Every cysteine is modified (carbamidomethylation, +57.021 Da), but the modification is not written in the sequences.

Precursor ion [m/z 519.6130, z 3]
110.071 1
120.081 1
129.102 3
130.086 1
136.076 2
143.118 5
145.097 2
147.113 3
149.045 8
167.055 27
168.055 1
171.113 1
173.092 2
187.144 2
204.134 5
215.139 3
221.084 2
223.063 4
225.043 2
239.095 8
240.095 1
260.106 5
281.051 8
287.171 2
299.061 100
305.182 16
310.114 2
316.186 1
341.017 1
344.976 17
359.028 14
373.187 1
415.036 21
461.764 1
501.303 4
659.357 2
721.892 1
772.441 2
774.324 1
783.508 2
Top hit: GLGDHMYPAK[+114.0429]ILK 45%; alternatively anything else 55%
Explained peaks:
110.071 1 imm(H)
120.081 1 ?
129.102 3 y1-H2O
130.086 1 y1-NH3
136.076 2 imm(Y)
143.118 5 a2
145.097 2 ?
147.113 3 y1
149.045 8 ?
167.055 27 ?
168.055 1 ?
171.113 1 b2
173.092 2 ?
187.144 2 y3(2+)
204.134 5 ?
215.139 3 ?
221.084 2 ?
223.063 4 ?
225.043 2 ?
239.095 8 ?
240.095 1 ?
260.106 5 ?
281.051 8 ?
287.171 2 ?
299.061 100 ?
305.182 16 ?
310.114 2 ?
316.186 1 ?
341.017 1 ?
344.976 17 ?
359.028 14 ?
373.187 1 ?
415.036 21 ?
461.764 1 ?
501.303 4 ?
659.357 2 ?
721.892 1 ?
772.441 2 ?
774.324 1 b7
783.508 2 y6

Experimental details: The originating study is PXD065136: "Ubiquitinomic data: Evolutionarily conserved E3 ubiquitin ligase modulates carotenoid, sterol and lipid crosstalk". Sample: Phaffia rhodozyma. For digestion, trypsin was used. Acquired on Q Exactive HF-X with HCD.